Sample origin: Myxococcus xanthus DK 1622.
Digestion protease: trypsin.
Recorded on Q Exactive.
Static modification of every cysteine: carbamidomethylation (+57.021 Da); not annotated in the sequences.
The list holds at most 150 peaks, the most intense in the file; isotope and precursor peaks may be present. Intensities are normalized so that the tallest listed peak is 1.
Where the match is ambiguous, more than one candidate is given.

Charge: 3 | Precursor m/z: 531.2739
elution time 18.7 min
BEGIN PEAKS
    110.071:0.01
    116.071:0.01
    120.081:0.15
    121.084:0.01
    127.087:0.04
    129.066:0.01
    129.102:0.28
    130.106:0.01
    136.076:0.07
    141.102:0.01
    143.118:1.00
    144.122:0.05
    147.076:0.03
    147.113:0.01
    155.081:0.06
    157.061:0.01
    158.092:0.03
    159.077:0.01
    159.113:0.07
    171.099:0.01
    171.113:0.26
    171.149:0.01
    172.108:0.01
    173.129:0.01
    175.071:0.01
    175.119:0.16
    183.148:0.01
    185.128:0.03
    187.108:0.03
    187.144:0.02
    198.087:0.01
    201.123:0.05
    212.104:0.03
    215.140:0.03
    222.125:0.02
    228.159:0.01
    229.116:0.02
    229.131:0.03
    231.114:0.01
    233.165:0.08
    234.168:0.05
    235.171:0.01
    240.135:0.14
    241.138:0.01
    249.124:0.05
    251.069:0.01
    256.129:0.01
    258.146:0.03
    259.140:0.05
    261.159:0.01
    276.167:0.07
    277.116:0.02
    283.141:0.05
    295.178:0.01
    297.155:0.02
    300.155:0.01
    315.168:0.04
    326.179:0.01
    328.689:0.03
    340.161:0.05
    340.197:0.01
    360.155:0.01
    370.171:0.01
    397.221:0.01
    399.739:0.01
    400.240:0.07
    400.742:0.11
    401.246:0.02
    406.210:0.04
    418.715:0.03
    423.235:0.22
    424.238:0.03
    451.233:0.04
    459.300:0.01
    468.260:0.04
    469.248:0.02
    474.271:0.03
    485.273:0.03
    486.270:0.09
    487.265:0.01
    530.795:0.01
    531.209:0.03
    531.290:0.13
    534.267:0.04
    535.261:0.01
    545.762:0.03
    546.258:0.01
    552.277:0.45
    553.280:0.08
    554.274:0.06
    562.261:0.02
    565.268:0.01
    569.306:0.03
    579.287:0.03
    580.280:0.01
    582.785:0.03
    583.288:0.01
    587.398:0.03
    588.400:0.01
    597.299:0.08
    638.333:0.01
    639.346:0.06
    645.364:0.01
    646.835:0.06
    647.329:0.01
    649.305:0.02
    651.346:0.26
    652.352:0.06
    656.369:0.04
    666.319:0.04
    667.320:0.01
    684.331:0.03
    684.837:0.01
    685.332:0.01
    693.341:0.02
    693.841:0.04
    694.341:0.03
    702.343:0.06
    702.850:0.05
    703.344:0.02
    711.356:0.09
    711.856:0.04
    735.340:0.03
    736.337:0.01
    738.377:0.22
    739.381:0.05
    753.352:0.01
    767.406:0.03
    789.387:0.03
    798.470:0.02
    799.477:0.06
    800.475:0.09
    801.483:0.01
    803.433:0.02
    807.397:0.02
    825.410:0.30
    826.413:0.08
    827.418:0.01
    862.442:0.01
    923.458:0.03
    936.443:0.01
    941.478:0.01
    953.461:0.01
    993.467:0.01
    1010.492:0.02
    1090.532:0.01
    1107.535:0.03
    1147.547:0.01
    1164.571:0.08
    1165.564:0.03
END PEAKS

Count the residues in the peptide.
Length: 15 residues.

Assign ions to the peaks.
175.119 = y1 +R | 276.167 = y2 +T | 423.235 = y3 +F | 552.277 = y4 +E | 651.346 = y5 +V | 326.179 = y5²⁺ | 738.377 = y6 +S | 825.410 = y7 +S | 953.461 = y8 +Q | 1010.492 = y9 +G | 1107.535 = y10 +P | 554.274 = y10²⁺ | 1164.571 = y11 +G | 582.785 = y11²⁺ | 646.835 = y12²⁺ +K | 711.356 = y13²⁺ +E | 171.113 = b2 +GI | 300.155 = b3 +E | 485.273 = b5 +KG | 639.346 = b7 +PG | 767.406 = b8 +Q | 158.092 = y1-NH3 | 259.140 = y2-NH3 | 406.210 = y3-NH3 | 534.267 = y4-H2O | 807.397 = y7-H2O | 936.443 = y8-NH3 | 993.467 = y9-NH3 | 545.762 = y10-NH3²⁺ | 1147.547 = y11-NH3 | 702.343 = y13-H2O²⁺ | 418.715 = b9-H2O²⁺ | 923.458 = b10-H2O | 143.118 = a2 | 127.087 = internal-GP-CO | 147.076 = internal-SS-CO | 155.081 = internal-GP | 157.061 = internal-SS-H2O | 159.113 = internal-SV-CO | 175.071 = internal-SS | 187.108 = internal-SV | 201.123 = internal-VE-CO | 212.104 = internal-GPG | 229.116 = internal-VE | 231.114 = internal-FT-H2O | 240.135 = internal-EK-H2O | 249.124 = internal-FT | 258.146 = internal-EK | 277.116 = internal-EF | 283.141 = internal-PGQ | 297.155 = internal-EKG-H2O | 315.168 = internal-EKG | 340.161 = internal-GPGQ | 340.197 = internal-KGPG | 370.171 = internal-PGQS | 120.081 = F immonium | 121.084 = F immonium+i | 144.122 = a2+i | 241.138 = internal-EK-H2O+i | 424.238 = y3+i | 553.280 = y4+i | 583.288 = y11²⁺+i | 652.352 = y5+i | 702.850 = y13-H2O²⁺+i | 711.856 = y13²⁺+i | 739.381 = y6+i | 826.413 = y7+i | 827.418 = y7+2i | 1165.564 = y11+i

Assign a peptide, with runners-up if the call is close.
1. GIEKGPGQSSVEFTR - 0.99